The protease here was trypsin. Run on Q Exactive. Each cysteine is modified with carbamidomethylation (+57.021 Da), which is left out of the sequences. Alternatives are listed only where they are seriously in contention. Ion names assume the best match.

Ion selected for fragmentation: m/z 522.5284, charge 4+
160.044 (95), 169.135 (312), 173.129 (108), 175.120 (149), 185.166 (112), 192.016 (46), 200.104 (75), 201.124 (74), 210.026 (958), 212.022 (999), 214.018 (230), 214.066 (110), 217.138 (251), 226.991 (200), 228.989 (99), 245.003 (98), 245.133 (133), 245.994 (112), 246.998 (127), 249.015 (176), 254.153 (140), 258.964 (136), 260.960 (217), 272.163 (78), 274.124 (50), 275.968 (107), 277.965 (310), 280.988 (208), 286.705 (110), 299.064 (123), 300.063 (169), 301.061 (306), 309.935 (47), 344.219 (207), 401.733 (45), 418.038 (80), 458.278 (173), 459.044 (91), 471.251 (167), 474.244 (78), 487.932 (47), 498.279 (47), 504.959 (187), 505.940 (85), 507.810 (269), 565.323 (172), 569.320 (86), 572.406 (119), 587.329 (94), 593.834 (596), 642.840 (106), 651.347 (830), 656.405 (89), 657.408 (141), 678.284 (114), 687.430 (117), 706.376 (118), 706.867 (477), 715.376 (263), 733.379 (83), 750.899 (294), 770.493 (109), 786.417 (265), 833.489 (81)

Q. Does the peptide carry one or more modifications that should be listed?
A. None to report.

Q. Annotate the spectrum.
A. 175.120: y1 +R, 572.406: y4 +KLR, 286.705: y4²⁺, 687.430: y5 +D, 344.219: y5²⁺, 401.733: y6²⁺ +D, 458.278: y7²⁺ +I, 507.810: y8²⁺ +V, 565.323: y9²⁺ +D, 593.834: y10²⁺ +G, 651.347: y11²⁺ +D, 715.376: y12²⁺ +Q, 750.899: y13²⁺ +A, 245.133: b2 +LM, 587.329: b6, 786.417: b8 +AQ, 642.840: y11-NH3²⁺, 706.376: y12-H2O²⁺, 706.867: y12-NH3²⁺, 498.279: b5-H2O, 569.320: b6-H2O, 217.138: a2, 173.129: internal-SL-CO, 200.104: internal-AQ, 201.124: internal-SL, 254.153: internal-ASL-H2O, 272.163: internal-ASL

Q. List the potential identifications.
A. LMASLAAQDGDVIDDKLRR
How sure: confident, 99%

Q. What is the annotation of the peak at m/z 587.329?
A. m/z 587.329 is due to b6, that is, the first 6 residues (LMASLA), charge 1+.

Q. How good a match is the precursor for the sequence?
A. The theoretical m/z is 522.5283, which gives an error of +0.2 ppm.

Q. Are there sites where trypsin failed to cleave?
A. Missed after K16 and R18; count 2.